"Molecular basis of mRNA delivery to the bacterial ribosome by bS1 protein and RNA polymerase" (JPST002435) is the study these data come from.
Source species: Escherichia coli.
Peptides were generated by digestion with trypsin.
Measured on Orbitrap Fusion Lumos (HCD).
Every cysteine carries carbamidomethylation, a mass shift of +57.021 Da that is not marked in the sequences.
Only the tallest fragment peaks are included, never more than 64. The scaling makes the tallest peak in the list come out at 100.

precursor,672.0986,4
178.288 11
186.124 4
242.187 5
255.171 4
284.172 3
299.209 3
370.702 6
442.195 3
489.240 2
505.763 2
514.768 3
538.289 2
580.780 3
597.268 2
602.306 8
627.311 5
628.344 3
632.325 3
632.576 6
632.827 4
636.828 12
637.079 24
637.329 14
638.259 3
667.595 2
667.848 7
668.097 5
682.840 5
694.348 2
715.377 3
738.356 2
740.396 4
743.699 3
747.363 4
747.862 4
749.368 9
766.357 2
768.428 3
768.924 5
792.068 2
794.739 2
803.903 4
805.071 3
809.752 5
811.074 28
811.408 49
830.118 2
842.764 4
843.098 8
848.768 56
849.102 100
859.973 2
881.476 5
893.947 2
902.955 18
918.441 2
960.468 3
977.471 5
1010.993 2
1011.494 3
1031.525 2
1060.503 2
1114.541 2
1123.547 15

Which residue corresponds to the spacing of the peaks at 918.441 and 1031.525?
A residue mass of 113.084, that of leucine or isoleucine (L/I), matches the observed gap of 113.084.

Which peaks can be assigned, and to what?
mz,ion
255.171,b2
284.172,y2
299.209,internal LGK
442.195,internal PQTD
602.306,y14 3+
636.828,y21 4+
637.079,y21 4+ M+1
637.329,y21 4+ M+2
667.595,precursor-H2O 4+
667.848,precursor-NH3 4+
668.097,precursor-NH3 4+ M+1
682.840,y10 2+
694.348,y5
738.356,y11-H2O 2+
747.363,y11 2+
747.862,y11 2+ M+1
749.368,y18 3+
792.068,y19 3+
803.903,y12 2+
811.074,y20 3+
811.408,y20 3+ M+1
848.768,y21 3+
849.102,y21 3+ M+1
881.476,b8
893.947,y14-H2O 2+
902.955,y14 2+
918.441,y7
960.468,y15 2+
1010.993,y16 2+
1011.494,y16 2+ M+1
1031.525,y8
1114.541,y18-H2O 2+
1123.547,y18 2+

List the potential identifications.
[+42.0106]-VLGKPQTDPTLEWFLSHCHIHK
Estimated confidence: 99%